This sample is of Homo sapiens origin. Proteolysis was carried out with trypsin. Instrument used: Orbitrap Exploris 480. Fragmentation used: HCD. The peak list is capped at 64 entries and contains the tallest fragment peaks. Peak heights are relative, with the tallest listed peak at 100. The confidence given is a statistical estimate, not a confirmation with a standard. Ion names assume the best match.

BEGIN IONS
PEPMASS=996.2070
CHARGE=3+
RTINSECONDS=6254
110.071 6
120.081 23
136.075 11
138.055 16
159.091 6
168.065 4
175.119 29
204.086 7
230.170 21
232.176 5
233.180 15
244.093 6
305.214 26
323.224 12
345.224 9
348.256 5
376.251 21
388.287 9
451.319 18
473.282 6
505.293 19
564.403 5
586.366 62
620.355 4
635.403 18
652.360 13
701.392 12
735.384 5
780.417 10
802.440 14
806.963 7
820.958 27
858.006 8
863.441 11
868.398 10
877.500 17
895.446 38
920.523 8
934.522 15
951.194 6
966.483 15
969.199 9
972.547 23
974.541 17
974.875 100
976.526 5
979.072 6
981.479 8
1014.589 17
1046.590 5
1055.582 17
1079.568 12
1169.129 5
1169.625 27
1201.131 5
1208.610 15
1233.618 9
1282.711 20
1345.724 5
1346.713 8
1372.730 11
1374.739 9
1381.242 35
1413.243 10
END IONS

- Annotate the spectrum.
  m/z 175.119: y1 +R
m/z 345.224: y3 +GL
m/z 473.282: y4 +Q
m/z 586.366: y5 +L
m/z 701.392: y6 +D
m/z 802.440: y7 +T
m/z 972.547: y9 +GI
m/z 1233.618: y11 +NM(ox)
m/z 1346.713: y12 +L
m/z 1046.590: y16++
m/z 376.251: b1 +(tmtpro)-A
m/z 505.293: b2 +E
m/z 652.360: b3 +F
m/z 780.417: b4 +Q
m/z 895.446: b5 +D
m/z 966.483: b6 +A
m/z 1079.568: b7 +L
m/z 1208.610: b8 +E
m/z 820.958: b9++ +K(tmtpro)
m/z 877.500: b10++ +L
m/z 934.522: b11++ +N
m/z 1201.131: b16++
m/z 1055.582: y10-CH4SO
m/z 1169.625: y11-CH4SO
m/z 1282.711: y12-CH4SO
m/z 1014.589: y16-CH4SO++
m/z 348.256: a1
m/z 974.875: prec-CH4SO+++
m/z 244.093: internal QD
m/z 120.081: imm F
m/z 305.214: whole tag

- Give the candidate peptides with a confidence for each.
  * (tmtpro)-AEFQDALEK(tmtpro)LNM(ox)GITDLQGLR, probability 99%

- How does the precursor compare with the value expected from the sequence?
  Error -3.3 ppm vs. calculated m/z 996.2103.